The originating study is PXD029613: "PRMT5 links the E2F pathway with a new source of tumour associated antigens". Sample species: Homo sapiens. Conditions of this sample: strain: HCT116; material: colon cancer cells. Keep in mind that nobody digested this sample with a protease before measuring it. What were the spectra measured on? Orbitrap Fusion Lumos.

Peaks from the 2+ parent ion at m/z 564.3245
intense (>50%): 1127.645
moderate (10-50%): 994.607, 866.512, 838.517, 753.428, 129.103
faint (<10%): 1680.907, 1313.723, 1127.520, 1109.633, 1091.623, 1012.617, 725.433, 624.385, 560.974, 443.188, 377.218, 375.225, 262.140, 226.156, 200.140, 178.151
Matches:
  PKLREEIKD [0.75]
  PRKIEEIKD [0.15]
What each peak is for the first candidate: 1127.645 (p), 866.512 (b7), 994.607 (b8), 753.428 (b6), 838.517 (a7), 262.140 (y2), 375.225 (y3), 226.156 (b2), 624.385 (b5), 725.433 (a6), 377.218 (b6(2+))